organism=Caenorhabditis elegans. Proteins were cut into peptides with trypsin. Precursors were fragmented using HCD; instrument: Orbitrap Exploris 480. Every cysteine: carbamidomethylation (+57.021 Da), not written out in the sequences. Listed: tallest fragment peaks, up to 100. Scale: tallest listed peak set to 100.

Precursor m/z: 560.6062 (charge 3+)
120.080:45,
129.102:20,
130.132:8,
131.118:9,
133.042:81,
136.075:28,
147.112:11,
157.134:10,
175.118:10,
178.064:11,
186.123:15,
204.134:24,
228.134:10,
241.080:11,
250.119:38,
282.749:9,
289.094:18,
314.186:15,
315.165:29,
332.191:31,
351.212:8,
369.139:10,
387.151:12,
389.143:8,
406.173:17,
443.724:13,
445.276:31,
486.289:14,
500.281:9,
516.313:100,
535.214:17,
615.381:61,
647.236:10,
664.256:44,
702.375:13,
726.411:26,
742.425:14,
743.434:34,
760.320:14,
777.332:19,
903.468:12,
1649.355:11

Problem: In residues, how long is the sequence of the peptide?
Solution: Length: 14 residues.

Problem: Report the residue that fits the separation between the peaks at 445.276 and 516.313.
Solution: The observed gap, 71.037, agrees with the residue mass of alanine (A), 71.037.

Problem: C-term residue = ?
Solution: K, lysine.

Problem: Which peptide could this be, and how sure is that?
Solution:
1) NYQEELCQVALQGK (0.99)

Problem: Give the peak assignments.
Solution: 147.112 = y1, 204.134 = y2, 332.191 = y3, 445.276 = y4, 516.313 = y5, 615.381 = y6, 743.434 = y7, 903.468 = y8, 406.173 = b3, 535.214 = b4, 664.256 = b5, 777.332 = b6, 129.102 = y1-H2O, 186.123 = y2-H2O, 315.165 = y3-NH3, 726.411 = y7-NH3, 443.724 = y8-NH3(2+), 389.143 = b3-NH3, 647.236 = b5-NH3, 760.320 = b6-NH3, 250.119 = a2, 228.134 = int QV, 289.094 = int CQ, 369.139 = int QEE-H2O, 387.151 = int QEE, 133.042 = imm(C(cam)), 136.075 = imm(Y)

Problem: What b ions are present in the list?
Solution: b3, b4, b5 and b6.